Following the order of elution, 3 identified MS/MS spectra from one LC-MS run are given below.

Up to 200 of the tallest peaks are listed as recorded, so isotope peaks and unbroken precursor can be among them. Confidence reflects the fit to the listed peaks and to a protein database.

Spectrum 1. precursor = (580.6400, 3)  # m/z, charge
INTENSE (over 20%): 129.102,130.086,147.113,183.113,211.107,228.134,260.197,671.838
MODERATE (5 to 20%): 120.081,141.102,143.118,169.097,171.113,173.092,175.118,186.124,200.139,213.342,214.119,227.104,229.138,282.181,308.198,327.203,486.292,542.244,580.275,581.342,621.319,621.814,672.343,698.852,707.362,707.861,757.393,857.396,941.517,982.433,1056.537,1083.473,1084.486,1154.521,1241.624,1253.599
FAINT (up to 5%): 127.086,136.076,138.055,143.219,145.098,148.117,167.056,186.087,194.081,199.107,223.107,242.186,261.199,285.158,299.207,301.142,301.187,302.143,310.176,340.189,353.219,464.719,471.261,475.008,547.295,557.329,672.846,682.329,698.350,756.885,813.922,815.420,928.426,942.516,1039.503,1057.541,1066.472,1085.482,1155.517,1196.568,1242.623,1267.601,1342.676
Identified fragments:
129.10 → y(1)-H2O
130.09 → y(1)-NH3
141.10 → int. AP-CO
143.12 → int. VA-CO
145.10 → int. AT-CO
147.11 → y(1)
148.12 → y(1) isotope
169.10 → int. AP
171.11 → int. VA
173.09 → int. AT
186.09 → int. GQ
186.12 → int. NV-CO
199.11 → int. PE-CO
200.14 → a(2)
211.11 → b(2)-NH3
214.12 → int. NV
227.10 → int. PE
228.13 → b(2)
229.14 → b(2) isotope
242.19 → y(2)-H2O
260.20 → y(2)
261.20 → y(2) isotope
285.16 → int. NVA
299.21 → a(3)
310.18 → b(3)-NH3
327.20 → b(3)
340.19 → int. PEI
471.26 → y(8) 2+
486.29 → y(4)
557.33 → y(5)
621.32 → y(11) 2+
671.84 → y(12) 2+
672.34 → y(12) 2+ isotope
672.85 → y(12) 2+ 2nd isotope
698.35 → y(13)-H2O 2+
707.36 → y(13) 2+
707.86 → y(13) 2+ isotope
756.89 → y(14) 2+
941.52 → y(8)
942.52 → y(8) isotope
1056.54 → y(9)
1057.54 → y(9) isotope
1241.62 → y(11)
1242.62 → y(11) isotope
1342.68 → y(12)
Top hit: LNVATGQDNNRAPEIK
Posterior probability: 0.99
Chemical formula: C72H122N24O26 | Neutral mass: 1738.898 Da | Residues the ladder does not order: L1-N2, G6-Q7, N9-R11, P13-E14

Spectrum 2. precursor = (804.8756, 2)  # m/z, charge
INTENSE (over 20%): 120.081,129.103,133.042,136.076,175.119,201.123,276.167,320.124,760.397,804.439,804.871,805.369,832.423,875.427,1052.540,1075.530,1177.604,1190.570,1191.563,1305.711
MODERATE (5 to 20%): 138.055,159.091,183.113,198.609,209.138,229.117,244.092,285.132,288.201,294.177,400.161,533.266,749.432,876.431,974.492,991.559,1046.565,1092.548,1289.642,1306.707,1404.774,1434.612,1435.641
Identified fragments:
120.08 → immonium F
175.12 → y(1)
183.11 → int. TV-H2O
201.12 → int. TV
276.17 → y(2)
320.12 → b(3)
533.27 → y(4)
760.40 → y(6)
875.43 → y(7)
876.43 → y(7) isotope
974.49 → y(8)
1075.53 → y(9)
1190.57 → y(10)
1289.64 → y(11)
1434.61 → b(13)
Top hit: GDFVDTVDNIQETR
Posterior probability: 0.99
Chemical formula: C67H105N19O27 | Neutral mass: 1607.737 Da | Residues the ladder does not order: G1-F3, N9-I10, Q11-E12

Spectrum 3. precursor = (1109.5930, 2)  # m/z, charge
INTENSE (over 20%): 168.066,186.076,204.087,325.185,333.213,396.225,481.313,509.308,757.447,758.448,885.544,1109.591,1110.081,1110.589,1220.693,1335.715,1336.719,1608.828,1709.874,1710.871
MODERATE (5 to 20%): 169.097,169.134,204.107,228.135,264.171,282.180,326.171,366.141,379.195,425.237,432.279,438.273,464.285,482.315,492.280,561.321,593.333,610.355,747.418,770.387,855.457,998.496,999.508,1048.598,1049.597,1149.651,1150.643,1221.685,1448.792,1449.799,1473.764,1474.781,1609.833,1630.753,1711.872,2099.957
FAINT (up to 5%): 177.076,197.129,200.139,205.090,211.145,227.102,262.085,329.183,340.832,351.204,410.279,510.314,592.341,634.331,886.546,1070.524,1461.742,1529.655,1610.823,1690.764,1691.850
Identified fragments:
169.10 → b(2)
169.13 → int. PV-CO
197.13 → int. PV
200.14 → int. LN-CO
211.15 → int. PL
228.14 → int. LN
262.09 → int. TC[Carbamidomethyl]
264.17 → b(3)-H2O
282.18 → b(3)
325.19 → int. PLN
326.17 → int. PVE
329.18 → int. NIT
333.21 → y(3)
379.20 → b(4)-NH3
396.23 → b(4)
425.24 → int. PVEV
432.28 → y(4)
438.27 → int. PLNI
481.31 → a(5)
482.32 → a(5) isotope
492.28 → b(5)-NH3
509.31 → b(5)
510.31 → b(5) isotope
561.32 → y(5)
592.34 → b(6)-H2O
593.33 → b(6)-NH3
610.36 → b(6)
757.45 → y(7)
758.45 → y(7) isotope
770.39 → b(7)
885.54 → y(8)
886.55 → y(8) isotope
998.50 → b(9)
999.51 → b(9) isotope
1048.60 → y(9)
1049.60 → y(9) isotope
1109.59 → precursor 2+
1149.65 → y(10)
1220.69 → y(11)
1335.72 → y(12)
1336.72 → y(12) isotope
1448.79 → y(13)
1449.80 → y(13) isotope
1461.74 → b(13)
1608.83 → y(14)
1609.83 → y(14) isotope
1610.82 → y(14) 2nd isotope
1691.85 → y(15)-H2O
1709.87 → y(15)
1710.87 → y(15) isotope
1711.87 → y(15) 2nd isotope
Top hit: APLNITC[Carbamidomethyl]IDATYKPVEVSVK
Posterior probability: 0.99
Chemical formula: C99H164N24O31S | Neutral mass: 2217.171 Da | Residues the ladder does not order: A1-P2, P14-V15, S18-K20

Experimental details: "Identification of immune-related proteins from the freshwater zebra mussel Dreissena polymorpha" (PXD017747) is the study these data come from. organism=Dreissena polymorpha. Proteins were proteolysed with trypsin. Mass spectrometer used: Q Exactive HF.